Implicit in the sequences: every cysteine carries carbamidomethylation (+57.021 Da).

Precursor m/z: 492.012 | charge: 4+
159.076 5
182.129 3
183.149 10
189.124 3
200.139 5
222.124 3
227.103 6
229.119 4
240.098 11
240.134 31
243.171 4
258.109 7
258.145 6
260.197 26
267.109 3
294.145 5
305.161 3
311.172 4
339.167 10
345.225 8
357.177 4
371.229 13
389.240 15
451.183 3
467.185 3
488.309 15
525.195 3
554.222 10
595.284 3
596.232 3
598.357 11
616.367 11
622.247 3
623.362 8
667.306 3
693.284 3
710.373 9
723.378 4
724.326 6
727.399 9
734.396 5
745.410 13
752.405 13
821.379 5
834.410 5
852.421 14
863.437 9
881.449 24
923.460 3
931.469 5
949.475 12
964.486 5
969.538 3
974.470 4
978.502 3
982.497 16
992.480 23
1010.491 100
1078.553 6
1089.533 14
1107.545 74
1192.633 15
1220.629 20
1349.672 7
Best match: SAKKAHEEEPIEQVEKL (0.99)
Modifications: none | Elemental formula: C85H141N23O30 | Monoisotopic mass: 1964.0215 Da | Share of listed intensity explained: 78% | Protein match: 26S rRNA (cytosine-C(5))-methyltransferase nsun-1 (nsun-1, Q9TYV5) | Location: 50-66 | Specificity: one end was not made by the enzyme | Order not shown by the fragments: S1-A2, K3-H6, K16-L17
Explained peaks: 260.197: y2, 389.240: y3, 488.309: y4, 616.367: y5, 745.410: y6, 159.076: b2, 623.362: b6, 752.405: b7, 881.449: b8, 1010.491: b9, 1107.545: b10, 1220.629: b11, 1349.672: b12, 243.171: y2-NH3, 371.229: y3-H2O, 598.357: y5-H2O, 727.399: y6-H2O, 734.396: b7-H2O, 863.437: b8-H2O, 992.480: b9-H2O, 1089.533: b10-H2O, 982.497: a9, 1192.633: a11, 200.139: internal AK, 227.103: internal EP, 229.119: internal VE, 240.098: internal EQ-H2O, 240.134: internal EK-H2O, 258.109: internal EQ, 258.145: internal EK, 267.109: internal HE, 339.167: internal EQV-H2O, 357.177: internal EQV, 525.195: internal HEEE

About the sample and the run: The sample comes from Caenorhabditis elegans. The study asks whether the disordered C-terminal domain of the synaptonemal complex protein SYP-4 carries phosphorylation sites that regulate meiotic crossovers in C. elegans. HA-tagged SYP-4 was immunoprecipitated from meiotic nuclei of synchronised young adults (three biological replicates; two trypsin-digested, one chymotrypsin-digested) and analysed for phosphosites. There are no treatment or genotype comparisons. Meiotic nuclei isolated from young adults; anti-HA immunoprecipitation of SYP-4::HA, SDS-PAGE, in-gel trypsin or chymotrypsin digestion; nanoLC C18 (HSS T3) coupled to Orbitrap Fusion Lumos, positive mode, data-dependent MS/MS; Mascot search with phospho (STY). Recorded for this sample: strain: syp-4::ha(ie29); gfp::cosa-1(meIs8); genotype: HA-tagged SYP-4, GFP-tagged COSA-1; material: meiotic nuclei from germline; time: young adult (48 hours after L1); medium: peptone-enriched nematode growth medium with E. coli OP50; treatment: bait: anti-HA antibody (SYP-4::HA); extract: anti-HA immunoprecipitation, in-gel digestion. Digest: chymotrypsin.